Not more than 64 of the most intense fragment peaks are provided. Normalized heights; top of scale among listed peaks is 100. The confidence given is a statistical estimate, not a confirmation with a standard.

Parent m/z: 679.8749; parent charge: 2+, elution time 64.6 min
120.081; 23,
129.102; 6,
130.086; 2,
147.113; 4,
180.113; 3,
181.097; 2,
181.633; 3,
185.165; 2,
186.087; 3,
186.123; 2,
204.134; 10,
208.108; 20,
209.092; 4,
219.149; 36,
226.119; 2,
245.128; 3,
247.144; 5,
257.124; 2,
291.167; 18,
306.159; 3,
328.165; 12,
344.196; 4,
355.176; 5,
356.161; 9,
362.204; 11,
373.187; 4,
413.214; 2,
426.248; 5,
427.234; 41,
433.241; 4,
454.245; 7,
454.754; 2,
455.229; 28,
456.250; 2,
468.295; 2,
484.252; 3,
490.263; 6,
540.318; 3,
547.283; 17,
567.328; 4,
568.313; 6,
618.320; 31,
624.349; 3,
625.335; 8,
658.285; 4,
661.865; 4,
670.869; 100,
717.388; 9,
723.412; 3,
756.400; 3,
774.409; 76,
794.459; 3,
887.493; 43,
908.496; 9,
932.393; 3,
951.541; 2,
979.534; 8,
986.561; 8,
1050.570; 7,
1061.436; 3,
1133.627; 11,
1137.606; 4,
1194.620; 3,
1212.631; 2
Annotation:
y1: 147.113
y2: 204.134
y3: 291.167
y4: 362.204
y5: 433.241
y6: 490.263
y7: 547.283
y8: 618.320
y9: 717.388
y10: 774.409
y11: 887.493
y12: 986.561
y13: 1133.627
b2: 226.119
b3: 373.187
b14: 1212.631
y1-H2O: 129.102
y1-NH3: 130.086
y2-H2O: 186.123
y4-H2O: 344.196
y10-H2O: 756.400
b2-H2O: 208.108
b2-NH3: 209.092
b3-H2O: 355.176
b3-NH3: 356.161
b4-H2O: 454.245
b4-NH3: 455.229
b5-NH3: 568.313
b6-H2O: 624.349
b6-NH3: 625.335
b7-H2O: 723.412
b8-H2O: 794.459
b10-H2O: 908.496
b11-H2O: 979.534
b12-H2O: 1050.570
b13-H2O: 1137.606
b14-H2O: 1194.620
p-H2O^2: 670.869
internal-AGG: 186.087
internal-FV-CO: 219.149
internal-PF: 245.128
internal-FV: 247.144
internal-AGGA: 257.124
imm F: 120.081
Ranked matches:
* QPFVIGVAGGAASGK (very high)
Elemental formula: C61H99N17O18; Calculated mass: 1357.7354 Da; Backbone bonds with an ion: 13 of 14; Observed mass: 1357.735 Da; Residues the ladder does not order: Q1-P2

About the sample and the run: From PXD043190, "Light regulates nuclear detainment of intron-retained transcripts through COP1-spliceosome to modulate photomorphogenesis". Source species: Arabidopsis thaliana. The sample: genotype: DCS3 overexpression (HA tag); treatment: immunoprecipitation bait DCS3 (HA tag). Enzyme used for proteolysis: trypsin. Acquisition: HCD on Orbitrap Fusion.